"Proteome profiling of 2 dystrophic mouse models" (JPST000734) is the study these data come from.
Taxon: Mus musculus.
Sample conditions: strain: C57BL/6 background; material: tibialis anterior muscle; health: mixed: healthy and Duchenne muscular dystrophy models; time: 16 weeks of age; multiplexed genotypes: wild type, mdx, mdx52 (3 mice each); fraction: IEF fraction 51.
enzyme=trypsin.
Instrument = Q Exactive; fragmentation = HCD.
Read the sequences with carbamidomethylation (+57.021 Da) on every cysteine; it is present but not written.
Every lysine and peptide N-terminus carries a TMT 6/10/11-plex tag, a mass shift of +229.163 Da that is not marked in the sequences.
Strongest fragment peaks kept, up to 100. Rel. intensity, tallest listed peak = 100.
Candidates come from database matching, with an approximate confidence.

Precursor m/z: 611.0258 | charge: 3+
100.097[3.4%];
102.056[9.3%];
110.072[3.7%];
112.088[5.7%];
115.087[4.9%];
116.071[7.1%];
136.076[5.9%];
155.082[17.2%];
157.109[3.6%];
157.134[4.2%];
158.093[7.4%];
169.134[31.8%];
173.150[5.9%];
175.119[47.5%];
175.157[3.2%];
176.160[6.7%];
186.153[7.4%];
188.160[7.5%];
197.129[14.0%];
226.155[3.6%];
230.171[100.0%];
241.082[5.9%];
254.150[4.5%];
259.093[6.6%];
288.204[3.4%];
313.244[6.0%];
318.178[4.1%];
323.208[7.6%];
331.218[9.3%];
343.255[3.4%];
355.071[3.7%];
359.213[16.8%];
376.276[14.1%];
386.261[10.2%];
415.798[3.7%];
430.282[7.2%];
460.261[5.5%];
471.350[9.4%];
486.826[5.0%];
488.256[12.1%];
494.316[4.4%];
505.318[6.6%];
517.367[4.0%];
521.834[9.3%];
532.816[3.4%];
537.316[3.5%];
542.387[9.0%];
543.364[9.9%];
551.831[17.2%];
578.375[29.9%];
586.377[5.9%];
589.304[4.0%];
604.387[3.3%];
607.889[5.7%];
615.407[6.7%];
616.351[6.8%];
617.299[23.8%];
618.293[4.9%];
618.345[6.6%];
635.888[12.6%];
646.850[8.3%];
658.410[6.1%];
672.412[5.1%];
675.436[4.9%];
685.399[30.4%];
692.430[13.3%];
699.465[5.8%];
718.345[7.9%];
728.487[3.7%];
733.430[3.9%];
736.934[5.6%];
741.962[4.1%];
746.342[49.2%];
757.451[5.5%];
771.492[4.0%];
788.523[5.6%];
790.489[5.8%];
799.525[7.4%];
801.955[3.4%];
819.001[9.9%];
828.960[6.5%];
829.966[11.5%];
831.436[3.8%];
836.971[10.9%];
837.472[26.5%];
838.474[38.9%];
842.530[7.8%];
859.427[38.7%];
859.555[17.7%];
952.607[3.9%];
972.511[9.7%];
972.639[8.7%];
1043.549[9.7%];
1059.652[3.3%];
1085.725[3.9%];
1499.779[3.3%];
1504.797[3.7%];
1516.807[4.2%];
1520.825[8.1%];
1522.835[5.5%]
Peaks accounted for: imm. E = 102.056; imm. R-NH3 = 112.088; y1-H2O = 157.109; y1-NH3 = 158.093; y1 = 175.119; tag ion = 230.171; y2 = 318.178; a1 = 331.218; b1 = 359.213; y5++ = 430.282; a2 = 460.261; y6++ = 486.826; b2 = 488.256; ALK internal = 542.387; y7++ = 543.364; a3 = 589.304; y8++ = 607.889; b3 = 617.299; y3-NH3 = 658.410; y9++ = 672.412; y3 = 675.436; a4 = 718.345; y10++ = 736.934; b4 = 746.342; b9++ = 757.451; y4-NH3 = 771.492; y4 = 788.523; a5 = 831.436; y5-NH3 = 842.530; b5 = 859.427; y5 = 859.555; b6 = 972.511; y6 = 972.639; b7 = 1043.549; y7 = 1085.725
Candidate sequences:
- EEEELIALKE[+14.0157]R (fairly high)
Chemical formula: C75[13C]8H141N17[15N]2O26; Calculated mass: 1830.0504 Da; Explained intensity: 46%; Backbone bonds with an ion: 10 of 10; Observed mass: 1830.056 Da